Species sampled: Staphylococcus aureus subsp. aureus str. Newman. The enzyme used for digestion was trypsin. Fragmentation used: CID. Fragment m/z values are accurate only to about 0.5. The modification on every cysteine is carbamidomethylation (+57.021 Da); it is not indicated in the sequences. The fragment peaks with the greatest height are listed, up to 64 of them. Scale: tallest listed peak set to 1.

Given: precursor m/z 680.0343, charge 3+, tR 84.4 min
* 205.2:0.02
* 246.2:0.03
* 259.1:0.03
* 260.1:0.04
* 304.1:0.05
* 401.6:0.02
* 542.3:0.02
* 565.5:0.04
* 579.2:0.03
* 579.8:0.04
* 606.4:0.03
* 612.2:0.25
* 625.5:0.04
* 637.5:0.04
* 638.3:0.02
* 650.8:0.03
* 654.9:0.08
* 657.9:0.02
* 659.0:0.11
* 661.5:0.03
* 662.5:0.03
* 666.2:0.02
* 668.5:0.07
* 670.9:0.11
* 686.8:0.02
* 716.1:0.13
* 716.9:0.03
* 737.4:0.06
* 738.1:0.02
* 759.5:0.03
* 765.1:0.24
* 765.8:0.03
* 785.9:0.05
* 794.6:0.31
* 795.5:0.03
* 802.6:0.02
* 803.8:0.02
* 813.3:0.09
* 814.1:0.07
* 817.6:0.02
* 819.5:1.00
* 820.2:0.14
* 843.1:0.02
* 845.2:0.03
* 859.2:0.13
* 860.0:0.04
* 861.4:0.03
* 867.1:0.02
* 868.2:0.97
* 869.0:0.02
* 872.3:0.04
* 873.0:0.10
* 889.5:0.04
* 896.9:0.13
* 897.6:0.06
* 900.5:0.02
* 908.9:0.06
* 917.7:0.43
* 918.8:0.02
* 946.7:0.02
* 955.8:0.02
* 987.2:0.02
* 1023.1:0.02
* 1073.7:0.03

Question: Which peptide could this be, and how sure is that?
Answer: GFVFNTVDIKDGELKEVK
Match probability: 99%

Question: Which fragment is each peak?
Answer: 868.2 = y15 2+, 917.7 = y16 2+, 794.6 = y14 2+, 612.2 = y16 3+, 765.1 = b7, 896.9 = b16 2+, 859.2 = y15-H2O 2+ or y15-NH3 2+, 304.1 = b3, 579.8 = y10 2+, 637.5 = y11 2+, 246.2 = y2, 205.2 = b2

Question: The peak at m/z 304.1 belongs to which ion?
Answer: m/z 304.1 is b3: the first 3 residues (GFV), charge 1+.

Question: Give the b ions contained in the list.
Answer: b2, b3, b7 and b16.